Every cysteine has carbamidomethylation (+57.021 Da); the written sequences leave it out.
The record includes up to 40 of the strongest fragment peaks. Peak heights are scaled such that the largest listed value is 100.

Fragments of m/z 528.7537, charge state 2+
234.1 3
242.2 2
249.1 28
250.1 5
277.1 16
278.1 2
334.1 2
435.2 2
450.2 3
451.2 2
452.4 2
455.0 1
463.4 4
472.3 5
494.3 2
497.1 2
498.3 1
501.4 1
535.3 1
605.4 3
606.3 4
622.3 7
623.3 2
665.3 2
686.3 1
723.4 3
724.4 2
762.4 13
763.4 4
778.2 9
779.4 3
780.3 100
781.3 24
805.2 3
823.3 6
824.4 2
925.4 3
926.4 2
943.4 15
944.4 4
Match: IYGTSWDSK, 99%
Formula: C48H69N11O16; Precursor mass error: +0.4 ppm; Protein: Threonine--tRNA ligase (thrS, Q5ZZU9); Residues: 156-164; Species: Mesomycoplasma hyopneumoniae; Precursor neutral mass: 1055.493 Da; Residues the ladder does not order: S5-D7, S8-K9
Ion assignments: 234.1 (y2), 622.3 (y5), 723.4 (y6), 780.3 (y7), 943.4 (y8), 472.3 (y8++), 277.1 (b2), 334.1 (b3), 435.2 (b4), 823.3 (b7), 605.4 (y5-NH3), 762.4 (y7-H2O), 925.4 (y8-H2O), 805.2 (b7-H2O), 249.1 (a2), 494.3 (a5), 623.3 (y5 isotope), 724.4 (y6 isotope), 781.3 (y7 isotope), 824.4 (b7 isotope), 944.4 (y8 isotope)

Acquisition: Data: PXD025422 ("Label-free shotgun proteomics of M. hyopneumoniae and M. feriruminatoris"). Species in the dataset: Mesomycoplasma hyopneumoniae 232 and Mycoplasma feriruminatoris. Sample details: strain: 232; material: cells; medium: Hayflick medium without glucose with 0.5% sodium pyruvate; time: 48 h growth. The digestion used trypsin. Spectra from LTQ Orbitrap Velos, fragmentation method CID. Fragments were measured at unit resolution, so match them within 0.5 m/z.